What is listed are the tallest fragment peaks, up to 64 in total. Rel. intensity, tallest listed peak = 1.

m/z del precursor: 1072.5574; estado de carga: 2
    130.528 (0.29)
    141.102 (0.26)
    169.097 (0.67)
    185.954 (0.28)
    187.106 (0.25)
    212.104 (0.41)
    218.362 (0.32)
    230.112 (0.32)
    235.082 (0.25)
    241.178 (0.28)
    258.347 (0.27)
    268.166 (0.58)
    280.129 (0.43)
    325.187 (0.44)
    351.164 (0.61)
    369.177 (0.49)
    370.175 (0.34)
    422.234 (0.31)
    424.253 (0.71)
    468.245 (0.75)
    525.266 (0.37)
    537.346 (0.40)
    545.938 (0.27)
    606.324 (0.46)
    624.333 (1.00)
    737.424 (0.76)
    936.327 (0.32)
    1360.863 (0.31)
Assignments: 369.177 b4+, 468.245 b5+, 525.266 b6+, 624.333 b7+, 737.424 b8+, 187.106 y2-H2O+, 280.129 b3-H2O+, 351.164 b4-H2O+, 606.324 b7-H2O+, 141.102 int(AP-CO), 169.097 int(AP), 212.104 int(QT-H2O), 230.112 int(QT), 268.166 int(PAV), 325.187 int(PAVG), 424.253 int(PAVGV)
Top candidate: EAPAVGVISDISAQTSALASAVS
Match confidence: 0.60
Measured neutral mass: 2143.100 Da

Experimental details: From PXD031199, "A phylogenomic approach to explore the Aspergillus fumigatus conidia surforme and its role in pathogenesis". The sample: material: conidial surface peptides (trypsin shaving); medium: potato dextrose agar. Protein digestion was performed with trypsin. The data come from Q Exactive HF.